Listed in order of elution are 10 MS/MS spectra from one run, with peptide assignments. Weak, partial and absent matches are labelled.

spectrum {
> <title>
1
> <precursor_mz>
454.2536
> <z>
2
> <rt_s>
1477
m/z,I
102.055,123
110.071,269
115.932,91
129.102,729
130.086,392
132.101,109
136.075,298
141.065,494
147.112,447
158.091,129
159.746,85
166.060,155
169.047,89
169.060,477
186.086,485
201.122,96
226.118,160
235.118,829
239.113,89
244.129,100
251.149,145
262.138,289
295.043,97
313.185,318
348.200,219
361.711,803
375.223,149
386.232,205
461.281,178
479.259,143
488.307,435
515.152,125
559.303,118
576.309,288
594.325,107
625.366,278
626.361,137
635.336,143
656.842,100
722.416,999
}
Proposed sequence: ANPHILDK
Estimated probability: 98%
Modifications: none | Precursor mass error: +0.4 ppm | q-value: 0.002 | Organism: Blautia producta
Annotated peaks: 110.071 [imm H]; 129.102 [y1-H2O]; 130.086 [y1-NH3]; 147.112 [y1]; 158.091 [a2]; 169.060 [b2-NH3]; 186.086 [b2]; 235.118 [internal-PH]; 244.129 [y2-H2O]; 251.149 [internal-HI]; 262.138 [y2]; 313.185 [y5²⁺]; 348.200 [internal-PHI]; 361.711 [y6²⁺]; 375.223 [y3]; 461.281 [internal-PHIL]; 479.259 [internal-HILD]; 488.307 [y4]; 576.309 [internal-PHILD]; 625.366 [y5]; 722.416 [y6]

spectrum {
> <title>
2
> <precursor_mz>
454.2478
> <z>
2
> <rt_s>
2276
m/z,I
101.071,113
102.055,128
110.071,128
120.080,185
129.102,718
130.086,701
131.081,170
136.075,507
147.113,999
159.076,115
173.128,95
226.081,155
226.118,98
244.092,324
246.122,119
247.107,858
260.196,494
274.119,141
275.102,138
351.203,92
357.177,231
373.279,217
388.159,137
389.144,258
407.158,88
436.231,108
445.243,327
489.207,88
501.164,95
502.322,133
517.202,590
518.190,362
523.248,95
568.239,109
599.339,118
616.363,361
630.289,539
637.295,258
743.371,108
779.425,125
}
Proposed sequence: QYNEIIK
Estimated probability: 98%
Modifications: none | Precursor mass error: -0.0 ppm | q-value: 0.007 | Organism: Blautia producta
Annotated peaks: 101.071 [a1]; 102.055 [imm E]; 129.102 [y1-H2O]; 130.086 [y1-NH3]; 136.075 [imm Y]; 147.113 [y1]; 226.081 [internal-NE-H2O]; 244.092 [internal-NE]; 260.196 [y2]; 274.119 [b2-H2O]; 275.102 [b2-NH3]; 357.177 [internal-NEI]; 373.279 [y3]; 388.159 [b3-H2O]; 389.144 [b3-NH3]; 407.158 [internal-YNE]; 445.243 [precursor-H2O²⁺]; 502.322 [y4]; 517.202 [b4-H2O]; 518.190 [b4-NH3]; 599.339 [y5-NH3]; 616.363 [y5]; 630.289 [b5-H2O]; 743.371 [b6-H2O]; 779.425 [y6]

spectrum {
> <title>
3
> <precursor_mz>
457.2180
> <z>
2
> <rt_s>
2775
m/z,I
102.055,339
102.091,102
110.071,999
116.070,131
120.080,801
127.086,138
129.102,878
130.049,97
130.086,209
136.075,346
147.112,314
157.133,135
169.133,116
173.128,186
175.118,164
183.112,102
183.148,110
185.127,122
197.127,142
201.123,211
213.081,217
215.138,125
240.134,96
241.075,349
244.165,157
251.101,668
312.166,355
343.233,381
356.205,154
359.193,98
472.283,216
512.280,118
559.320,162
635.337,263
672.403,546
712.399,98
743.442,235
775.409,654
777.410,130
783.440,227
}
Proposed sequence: DYYEPVK
Estimated probability: 85%
Close rivals: anything else, 15%
Modifications: none | Precursor mass error: -1.6 ppm | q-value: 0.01 | Organism: Blautia producta
Annotated peaks: 102.055 [imm E]; 129.102 [y1-H2O]; 130.086 [y1-NH3]; 136.075 [imm Y]; 147.112 [y1]; 251.101 [a2]; 343.233 [y3]; 472.283 [y4]; 635.337 [y5]

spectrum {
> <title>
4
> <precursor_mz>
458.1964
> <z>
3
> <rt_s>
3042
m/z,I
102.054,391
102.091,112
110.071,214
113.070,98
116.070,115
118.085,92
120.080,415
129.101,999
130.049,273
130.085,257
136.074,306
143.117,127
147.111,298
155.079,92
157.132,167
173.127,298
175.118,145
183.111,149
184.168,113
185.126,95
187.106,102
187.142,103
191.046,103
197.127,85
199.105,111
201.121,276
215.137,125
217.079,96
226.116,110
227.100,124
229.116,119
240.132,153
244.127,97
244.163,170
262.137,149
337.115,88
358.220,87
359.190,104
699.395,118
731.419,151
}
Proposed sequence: unknown

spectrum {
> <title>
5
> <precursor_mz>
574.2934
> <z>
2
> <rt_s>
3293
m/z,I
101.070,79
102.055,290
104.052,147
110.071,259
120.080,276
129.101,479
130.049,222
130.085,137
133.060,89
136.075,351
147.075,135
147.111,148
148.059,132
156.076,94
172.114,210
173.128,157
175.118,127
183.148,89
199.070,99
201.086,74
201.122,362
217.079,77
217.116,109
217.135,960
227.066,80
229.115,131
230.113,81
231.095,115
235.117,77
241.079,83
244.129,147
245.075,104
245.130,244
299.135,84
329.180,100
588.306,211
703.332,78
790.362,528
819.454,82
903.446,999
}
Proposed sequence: MILSDNVEAR
Estimated probability: 90%
Modifications: none | Precursor mass error: +1.7 ppm | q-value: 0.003 | Organism: Blautia producta
Annotated peaks: 102.055 [imm E]; 104.052 [imm M]; 175.118 [y1]; 217.135 [a2]; 245.130 [b2]; 588.306 [y5]; 703.332 [y6]; 790.362 [y7]; 903.446 [y8]

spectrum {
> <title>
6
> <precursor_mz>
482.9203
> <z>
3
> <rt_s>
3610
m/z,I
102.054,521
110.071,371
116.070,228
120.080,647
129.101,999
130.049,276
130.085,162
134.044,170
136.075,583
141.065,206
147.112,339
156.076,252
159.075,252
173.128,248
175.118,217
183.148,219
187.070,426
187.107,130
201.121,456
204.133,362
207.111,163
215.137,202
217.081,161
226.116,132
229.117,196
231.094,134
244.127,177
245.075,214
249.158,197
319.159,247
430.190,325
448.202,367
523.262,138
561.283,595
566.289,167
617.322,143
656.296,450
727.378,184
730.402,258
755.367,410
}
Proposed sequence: EPFKGDVLIEDGK
Estimated probability: 90%
Modifications: none | Precursor mass error: -0.8 ppm | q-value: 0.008 | Organism: Blautia producta
Annotated peaks: 102.054 [a1]; 120.080 [imm F]; 129.101 [y1-H2O]; 130.085 [y1-NH3]; 147.112 [y1]; 187.107 [y2-NH3]; 204.133 [y2]; 319.159 [y3]; 430.190 [y4-H2O]; 448.202 [y4]; 561.283 [y5]; 656.296 [b6-H2O]; 755.367 [b7-H2O]

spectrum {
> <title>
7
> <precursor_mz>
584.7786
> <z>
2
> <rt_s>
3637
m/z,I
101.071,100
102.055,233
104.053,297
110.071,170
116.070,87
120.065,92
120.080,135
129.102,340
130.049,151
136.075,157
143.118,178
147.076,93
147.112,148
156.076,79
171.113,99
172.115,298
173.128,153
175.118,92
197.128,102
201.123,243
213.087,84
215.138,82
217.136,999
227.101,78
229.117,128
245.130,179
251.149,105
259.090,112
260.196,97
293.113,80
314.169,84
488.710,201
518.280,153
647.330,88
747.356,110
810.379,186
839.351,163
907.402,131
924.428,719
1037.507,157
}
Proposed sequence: MINYEEELK
Estimated probability: 95%
Modifications: none | Precursor mass error: -4.7 ppm | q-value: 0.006 | Organism: Blautia producta
Annotated peaks: 102.055 [imm E]; 104.053 [imm M]; 129.102 [y1-H2O]; 136.075 [imm Y]; 147.112 [y1]; 217.136 [a2]; 245.130 [b2]; 259.090 [internal-EE]; 260.196 [y2]; 293.113 [internal-YE]; 518.280 [y4]; 810.379 [y6]; 907.402 [y7-NH3]; 924.428 [y7]; 1037.507 [y8]

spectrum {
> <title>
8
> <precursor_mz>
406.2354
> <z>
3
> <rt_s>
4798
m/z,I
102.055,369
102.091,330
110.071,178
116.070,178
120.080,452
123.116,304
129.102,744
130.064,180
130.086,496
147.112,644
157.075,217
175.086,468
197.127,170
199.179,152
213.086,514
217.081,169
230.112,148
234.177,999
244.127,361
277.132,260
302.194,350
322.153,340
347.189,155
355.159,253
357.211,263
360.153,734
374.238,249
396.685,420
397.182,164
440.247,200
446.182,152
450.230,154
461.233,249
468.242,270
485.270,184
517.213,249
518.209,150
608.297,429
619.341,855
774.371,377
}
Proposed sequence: KDIQIPDFLK
Estimated probability: 90%
Modifications: none | Precursor mass error: -1.6 ppm | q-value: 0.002 | Organism: Blautia producta
Annotated peaks: 120.080 [imm F]; 129.102 [y1-H2O]; 130.086 [y1-NH3]; 147.112 [y1]; 244.127 [b2]; 357.211 [b3]; 360.153 [internal-PDF]; 468.242 [b4-NH3]; 485.270 [b4]; 619.341 [y5]

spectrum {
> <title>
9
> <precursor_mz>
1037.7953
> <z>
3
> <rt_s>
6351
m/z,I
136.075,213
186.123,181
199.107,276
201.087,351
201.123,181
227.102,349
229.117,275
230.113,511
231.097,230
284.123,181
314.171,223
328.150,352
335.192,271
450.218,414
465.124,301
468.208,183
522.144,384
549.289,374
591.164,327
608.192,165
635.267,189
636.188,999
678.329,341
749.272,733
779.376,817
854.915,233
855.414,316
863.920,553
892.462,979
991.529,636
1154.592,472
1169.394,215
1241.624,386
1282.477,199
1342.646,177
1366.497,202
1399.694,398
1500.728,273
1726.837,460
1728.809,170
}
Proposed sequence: CPYCGNISM[+15.9949]GEITPETGTSYVLTEVDTSK
Estimated probability: 85%
Close rivals: anything else, 15%
Organism: Blautia producta
Annotated peaks: 136.075 [imm Y]; 199.107 [internal-TP]; 201.123 [internal-IS]; 227.102 [internal-PE]; 229.117 [internal-EV]; 231.097 [internal-ET]; 328.150 [internal-TPE]; 335.192 [y3]; 450.218 [y4]; 549.289 [y5]; 678.329 [y6]; 779.376 [y7]; 854.915 [y16-H2O²⁺]; 855.414 [y16-NH3²⁺]; 863.920 [y16²⁺]; 892.462 [y8]; 991.529 [y9]; 1154.592 [y10]; 1241.624 [y11]; 1399.694 [y13]; 1500.728 [y14]; 1726.837 [y16]

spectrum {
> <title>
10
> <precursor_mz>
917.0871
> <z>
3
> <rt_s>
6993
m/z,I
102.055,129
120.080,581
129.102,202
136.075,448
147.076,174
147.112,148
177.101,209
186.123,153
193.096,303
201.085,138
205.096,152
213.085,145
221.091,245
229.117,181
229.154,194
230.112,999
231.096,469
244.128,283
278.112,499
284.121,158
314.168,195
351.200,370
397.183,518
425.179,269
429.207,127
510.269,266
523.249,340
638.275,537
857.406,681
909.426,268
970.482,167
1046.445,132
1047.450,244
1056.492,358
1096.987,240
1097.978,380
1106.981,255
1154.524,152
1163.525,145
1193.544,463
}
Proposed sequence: no peptide assigned

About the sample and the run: Taxonomy: Blautia producta ATCC 27340 = DSM 2950. Cells were lysed by freeze-thaw in guanidine buffer. Large proteins were depleted by ACN precipitation with NaCl/TFA (acidic) or TEAB (basic). Samples were trypsin-digested for bottom-up C18 nanoLC-MS/MS (Q Exactive Plus, DDA HCD) or run intact by top-down C4 LC-FAIMS-MS/MS (Orbitrap Fusion Lumos). The sample: strain: DSM 2950; genome: CP039126; material: cells; time: exponential phase; medium: YCFA; extract: low-molecular-weight fraction, basic depletion (ACN/TEAB). Digestion of the proteins employed trypsin. Fragmentation: HCD.